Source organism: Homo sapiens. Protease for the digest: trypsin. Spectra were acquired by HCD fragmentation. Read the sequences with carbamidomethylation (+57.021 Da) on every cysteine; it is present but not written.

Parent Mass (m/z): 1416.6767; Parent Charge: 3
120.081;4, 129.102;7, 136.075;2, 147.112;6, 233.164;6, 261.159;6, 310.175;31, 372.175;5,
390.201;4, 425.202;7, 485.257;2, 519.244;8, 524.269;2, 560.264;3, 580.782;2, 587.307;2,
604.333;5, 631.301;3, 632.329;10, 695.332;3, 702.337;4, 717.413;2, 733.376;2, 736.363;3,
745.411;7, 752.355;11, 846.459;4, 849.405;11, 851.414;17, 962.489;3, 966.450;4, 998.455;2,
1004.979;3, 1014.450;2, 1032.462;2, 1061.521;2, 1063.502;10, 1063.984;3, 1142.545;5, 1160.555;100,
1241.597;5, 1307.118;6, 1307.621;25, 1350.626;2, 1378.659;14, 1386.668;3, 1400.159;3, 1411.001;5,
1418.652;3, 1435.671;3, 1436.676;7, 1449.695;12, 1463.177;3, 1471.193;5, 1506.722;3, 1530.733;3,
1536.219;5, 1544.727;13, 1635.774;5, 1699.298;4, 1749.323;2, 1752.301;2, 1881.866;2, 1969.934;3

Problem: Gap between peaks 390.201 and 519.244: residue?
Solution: Here the gap is 129.043, a match for glutamate (E) with its residue mass of 129.043.

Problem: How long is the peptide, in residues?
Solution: 36 amino acid residues.

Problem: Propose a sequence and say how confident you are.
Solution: FLEELLTTQCDRFSQEEIKNMWAAFPPDVGGNVDYK - 99%

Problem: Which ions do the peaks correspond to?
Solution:
147.112  y1 +K
310.175  y2 +Y
425.202  y3 +D
524.269  y4 +V
695.332  y6 +GN
752.355  y7 +G
966.450  y9 +DV
1063.502  y10 +P
1160.555  y11 +P
580.782  y11(2+)
1307.621  y12 +F
1378.659  y13 +A
1449.695  y14 +A
1635.774  y15 +W
1004.979  y18(2+) +KNM
1061.521  y19(2+) +I
1752.301  y30(2+)
261.159  b2 +FL
390.201  b3 +E
519.244  b4 +E
632.329  b5 +L
745.411  b6 +L
846.459  b7 +T
1350.626  b11
1506.722  b12 +R
1063.984  b17(2+)
1241.597  b20(2+) +IKN
1307.118  b21(2+) +M
1400.159  b22(2+) +W
1435.671  b23(2+) +A
1471.193  b24(2+) +A
1544.727  b25(2+) +F
1699.298  b28(2+) +PPD
1969.934  b34(2+)
129.102  y1-H2O
1142.545  y11-H2O
1536.219  b25-NH3(2+)
233.164  a2
604.333  a5
717.413  a6
1411.001  p-NH3(3+)
372.175  int(LEE)
485.257  int(LEEL)
560.264  int(KNMW)
120.081  immonium F
136.075  immonium Y

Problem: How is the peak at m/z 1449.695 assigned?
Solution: The identity of the m/z 1449.695 peak is y14: the last 14 residues (AAFPPDVGGNVDYK), charge 1+.